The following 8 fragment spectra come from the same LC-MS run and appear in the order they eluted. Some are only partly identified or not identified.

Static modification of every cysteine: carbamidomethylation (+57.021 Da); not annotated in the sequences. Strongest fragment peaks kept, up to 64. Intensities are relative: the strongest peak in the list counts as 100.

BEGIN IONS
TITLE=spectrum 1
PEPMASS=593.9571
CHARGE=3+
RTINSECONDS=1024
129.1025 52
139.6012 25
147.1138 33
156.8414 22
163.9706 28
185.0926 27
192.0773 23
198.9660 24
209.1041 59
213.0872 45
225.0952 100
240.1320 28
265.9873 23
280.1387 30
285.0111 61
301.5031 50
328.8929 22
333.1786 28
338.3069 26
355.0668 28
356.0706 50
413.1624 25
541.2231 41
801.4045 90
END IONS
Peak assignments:
- 147.1138: y1
- 333.1786: y3
- 801.4045: y7
- 213.0872: b2
- 413.1624: b4
- 541.2231: b5
- 129.1025: y1-H2O
- 185.0926: a2
- 240.1320: int PAA
Best hit: PDEAQPAAAQPDQKADK
Match confidence: 0.90
Modified residues: none | Error: +3.3 ppm | Matched intensity: 39% | Residues whose order the peaks leave open: P1-D2, E3-A4, P6-Q10, P11-K14, A15-D16

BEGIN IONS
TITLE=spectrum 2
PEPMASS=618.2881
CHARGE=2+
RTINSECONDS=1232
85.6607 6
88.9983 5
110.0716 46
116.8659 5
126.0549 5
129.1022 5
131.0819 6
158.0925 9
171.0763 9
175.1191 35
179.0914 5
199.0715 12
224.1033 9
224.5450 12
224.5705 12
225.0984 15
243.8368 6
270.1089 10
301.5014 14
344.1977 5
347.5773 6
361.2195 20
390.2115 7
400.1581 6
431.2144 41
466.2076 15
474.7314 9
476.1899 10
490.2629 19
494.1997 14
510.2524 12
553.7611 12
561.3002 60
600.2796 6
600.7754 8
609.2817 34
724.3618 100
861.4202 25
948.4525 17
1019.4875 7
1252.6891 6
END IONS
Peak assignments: no ion series assigned
Best hit: unknown

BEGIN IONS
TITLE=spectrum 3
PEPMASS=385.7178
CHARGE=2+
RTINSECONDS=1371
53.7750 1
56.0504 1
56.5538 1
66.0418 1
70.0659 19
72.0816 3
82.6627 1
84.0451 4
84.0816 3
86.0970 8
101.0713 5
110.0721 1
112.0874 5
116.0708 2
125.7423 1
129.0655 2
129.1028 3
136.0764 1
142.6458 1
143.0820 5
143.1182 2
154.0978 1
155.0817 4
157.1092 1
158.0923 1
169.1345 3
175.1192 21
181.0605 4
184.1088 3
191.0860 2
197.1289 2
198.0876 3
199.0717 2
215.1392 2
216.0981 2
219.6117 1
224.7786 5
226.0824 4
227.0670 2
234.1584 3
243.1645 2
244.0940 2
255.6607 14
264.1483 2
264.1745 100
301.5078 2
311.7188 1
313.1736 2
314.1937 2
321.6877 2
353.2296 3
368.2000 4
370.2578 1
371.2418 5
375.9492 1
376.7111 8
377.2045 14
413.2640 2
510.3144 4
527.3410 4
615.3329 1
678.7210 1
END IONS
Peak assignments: no ion series assigned
Best hit: no reliable match

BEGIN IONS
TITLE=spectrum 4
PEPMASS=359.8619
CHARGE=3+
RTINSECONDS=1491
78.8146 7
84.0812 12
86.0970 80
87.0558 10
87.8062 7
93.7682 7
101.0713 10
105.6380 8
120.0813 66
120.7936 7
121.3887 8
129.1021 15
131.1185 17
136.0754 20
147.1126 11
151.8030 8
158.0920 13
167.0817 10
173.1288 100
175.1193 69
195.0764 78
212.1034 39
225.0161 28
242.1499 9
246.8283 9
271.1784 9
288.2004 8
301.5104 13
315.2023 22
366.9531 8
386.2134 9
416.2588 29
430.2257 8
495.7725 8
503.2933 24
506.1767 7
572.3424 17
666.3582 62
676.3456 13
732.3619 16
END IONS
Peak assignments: no ion series assigned
Best hit: no confident match

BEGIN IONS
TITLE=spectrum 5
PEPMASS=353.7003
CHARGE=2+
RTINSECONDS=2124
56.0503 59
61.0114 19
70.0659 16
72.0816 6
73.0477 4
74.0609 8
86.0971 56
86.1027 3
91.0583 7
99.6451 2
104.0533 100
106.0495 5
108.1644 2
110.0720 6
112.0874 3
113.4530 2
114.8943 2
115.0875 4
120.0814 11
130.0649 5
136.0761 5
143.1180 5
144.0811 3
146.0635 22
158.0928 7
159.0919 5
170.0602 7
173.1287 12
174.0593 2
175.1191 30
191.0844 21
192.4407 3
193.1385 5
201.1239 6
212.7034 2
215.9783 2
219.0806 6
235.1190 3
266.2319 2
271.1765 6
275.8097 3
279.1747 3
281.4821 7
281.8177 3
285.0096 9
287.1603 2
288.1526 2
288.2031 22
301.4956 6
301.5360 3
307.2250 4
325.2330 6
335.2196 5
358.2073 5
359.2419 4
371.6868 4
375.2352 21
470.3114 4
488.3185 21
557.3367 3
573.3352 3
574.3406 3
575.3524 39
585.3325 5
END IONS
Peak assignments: no ion series assigned
Best hit: unknown

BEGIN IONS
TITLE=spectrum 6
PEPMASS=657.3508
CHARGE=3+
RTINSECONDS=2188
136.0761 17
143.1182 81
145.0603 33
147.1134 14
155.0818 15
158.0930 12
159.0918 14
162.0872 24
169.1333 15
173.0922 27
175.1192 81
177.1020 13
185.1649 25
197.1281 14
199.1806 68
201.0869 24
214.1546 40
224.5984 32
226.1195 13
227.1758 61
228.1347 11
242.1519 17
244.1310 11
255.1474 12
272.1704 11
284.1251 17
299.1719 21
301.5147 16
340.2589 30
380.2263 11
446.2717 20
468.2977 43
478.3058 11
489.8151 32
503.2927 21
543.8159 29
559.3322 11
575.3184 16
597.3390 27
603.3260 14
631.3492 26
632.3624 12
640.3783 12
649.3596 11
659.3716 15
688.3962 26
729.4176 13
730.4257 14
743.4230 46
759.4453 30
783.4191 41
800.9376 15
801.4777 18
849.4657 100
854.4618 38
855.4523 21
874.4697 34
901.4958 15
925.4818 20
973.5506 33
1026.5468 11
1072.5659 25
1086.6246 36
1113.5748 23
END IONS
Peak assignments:
- 175.1192: y1
- 446.2717: y4
- 575.3184: y5
- 688.3962: y6
- 801.4777: y7
- 743.4230: y13++
- 800.9376: y14++
- 849.4657: y15++
- 145.0603: b2
- 158.0930: y1-NH3
- 649.3596: y11-H2O++
Best hit: SGQPDGLDRDKIIEATVR
Match confidence: 0.99
Modified residues: none | Error: +3.9 ppm | Matched intensity: 23% | Residues whose order the peaks leave open: S1-G2, G6-K11, A15-V17

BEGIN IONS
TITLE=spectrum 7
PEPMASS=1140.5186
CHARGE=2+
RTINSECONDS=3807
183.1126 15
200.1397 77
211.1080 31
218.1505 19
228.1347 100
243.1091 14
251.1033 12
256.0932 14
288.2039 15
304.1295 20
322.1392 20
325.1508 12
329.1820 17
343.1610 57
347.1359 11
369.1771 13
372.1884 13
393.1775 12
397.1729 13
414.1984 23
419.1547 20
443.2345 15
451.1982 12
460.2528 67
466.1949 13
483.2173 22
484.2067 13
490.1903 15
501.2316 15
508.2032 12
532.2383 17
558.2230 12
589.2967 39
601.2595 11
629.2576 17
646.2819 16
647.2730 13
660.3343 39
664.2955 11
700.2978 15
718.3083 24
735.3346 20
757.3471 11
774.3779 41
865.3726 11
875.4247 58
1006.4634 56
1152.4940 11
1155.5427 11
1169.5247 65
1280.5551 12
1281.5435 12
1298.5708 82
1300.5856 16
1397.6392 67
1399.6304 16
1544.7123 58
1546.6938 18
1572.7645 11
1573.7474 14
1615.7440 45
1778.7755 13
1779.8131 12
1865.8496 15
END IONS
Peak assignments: no ion series assigned
Best hit: unknown

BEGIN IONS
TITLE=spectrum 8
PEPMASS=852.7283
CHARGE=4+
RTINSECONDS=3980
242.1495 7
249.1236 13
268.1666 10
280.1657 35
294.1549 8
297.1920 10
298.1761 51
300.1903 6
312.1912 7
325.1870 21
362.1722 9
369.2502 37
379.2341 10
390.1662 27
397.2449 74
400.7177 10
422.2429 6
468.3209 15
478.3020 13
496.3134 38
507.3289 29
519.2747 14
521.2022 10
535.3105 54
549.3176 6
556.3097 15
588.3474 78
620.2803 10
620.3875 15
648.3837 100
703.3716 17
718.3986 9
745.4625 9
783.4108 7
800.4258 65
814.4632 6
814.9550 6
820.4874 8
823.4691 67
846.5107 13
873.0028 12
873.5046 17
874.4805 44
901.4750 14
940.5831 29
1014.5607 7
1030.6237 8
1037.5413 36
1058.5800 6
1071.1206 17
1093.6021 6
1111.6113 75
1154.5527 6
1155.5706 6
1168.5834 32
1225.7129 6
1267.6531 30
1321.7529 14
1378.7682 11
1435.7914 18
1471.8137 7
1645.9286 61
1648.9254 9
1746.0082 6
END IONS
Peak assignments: no ion series assigned
Best hit: none found

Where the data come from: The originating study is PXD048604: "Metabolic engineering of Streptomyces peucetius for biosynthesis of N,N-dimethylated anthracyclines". This sample is of Streptomyces peucetius subsp. caesius origin. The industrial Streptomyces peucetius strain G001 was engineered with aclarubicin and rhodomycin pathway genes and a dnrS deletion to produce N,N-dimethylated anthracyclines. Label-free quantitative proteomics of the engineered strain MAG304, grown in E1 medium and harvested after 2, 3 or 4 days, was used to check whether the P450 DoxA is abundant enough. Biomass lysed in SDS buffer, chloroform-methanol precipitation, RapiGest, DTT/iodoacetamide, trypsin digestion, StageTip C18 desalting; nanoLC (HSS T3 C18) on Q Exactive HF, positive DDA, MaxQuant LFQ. Proteins were proteolysed with trypsin. Acquired on Q Exactive HF with HCD.